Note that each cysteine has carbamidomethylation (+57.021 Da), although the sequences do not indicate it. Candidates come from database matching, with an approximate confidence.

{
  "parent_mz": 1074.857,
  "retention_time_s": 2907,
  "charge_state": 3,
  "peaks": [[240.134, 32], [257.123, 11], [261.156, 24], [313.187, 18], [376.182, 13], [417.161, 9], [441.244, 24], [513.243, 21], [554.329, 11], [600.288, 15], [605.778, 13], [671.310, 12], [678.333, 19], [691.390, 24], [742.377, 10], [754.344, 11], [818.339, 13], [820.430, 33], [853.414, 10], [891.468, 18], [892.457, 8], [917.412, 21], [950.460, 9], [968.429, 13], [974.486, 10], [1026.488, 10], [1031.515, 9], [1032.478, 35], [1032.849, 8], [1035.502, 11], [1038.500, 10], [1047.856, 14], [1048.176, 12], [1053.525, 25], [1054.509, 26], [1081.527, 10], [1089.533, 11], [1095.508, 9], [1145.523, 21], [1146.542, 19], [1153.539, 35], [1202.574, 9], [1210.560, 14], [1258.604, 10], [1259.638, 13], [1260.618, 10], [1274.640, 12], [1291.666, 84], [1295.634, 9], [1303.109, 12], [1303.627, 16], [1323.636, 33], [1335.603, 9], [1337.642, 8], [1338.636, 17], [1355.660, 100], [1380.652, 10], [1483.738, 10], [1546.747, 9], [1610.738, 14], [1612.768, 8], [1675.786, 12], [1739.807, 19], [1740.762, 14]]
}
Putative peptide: LAQQLHEAM[Oxidation]DGLGTEEKPIIDVM[Oxidation]ASHDNK
Confidence: high, 99%
Mods: oxidation on M9 and oxidation on M23 | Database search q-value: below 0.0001 | Order taken from the database: L1-Q3, T14-E15, I20-D21, A24-S25, N28-K29
Peak labels: y(4)²⁺ = 257.123; y(2) = 261.156; b(3) = 313.187; y(3) = 376.182; int. GTEE = 417.161; b(4) = 441.244; y(4) = 513.243; b(5) = 554.329; b(11)²⁺ = 605.778; y(6) = 671.310; y(12)²⁺ = 678.333; b(6) = 691.390; y(13)²⁺ = 742.377; y(7)-CH4SO = 754.344; y(7) = 818.339; b(7) = 820.430; y(8)-CH4SO = 853.414; b(8) = 891.468; y(8) = 917.412; y(17)²⁺ = 950.460; y(19)²⁺ = 1035.502; b(9) = 1038.500; y(10)-CH4SO = 1081.527; b(10)-CH4SO = 1089.533; y(10) = 1145.523; b(10) = 1153.539; b(11) = 1210.560; y(11) = 1258.604; b(12)-CH4SO = 1259.638; y(12)-CH4SO = 1291.666; a(12) = 1295.634; b(24)-NH3²⁺ = 1303.627; b(12) = 1323.636; y(12)-H2O = 1337.642; y(12)-NH3 = 1338.636; y(12) = 1355.660; b(13) = 1380.652; y(13) = 1483.738; b(15)-CH4SO = 1546.747; b(15) = 1610.738; b(16)-CH4SO = 1675.786; b(16) = 1739.807

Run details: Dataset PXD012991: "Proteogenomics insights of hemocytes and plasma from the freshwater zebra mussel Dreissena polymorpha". Taxon: Dreissena polymorpha. The digest was prepared with trypsin. The measurements were made on Q Exactive.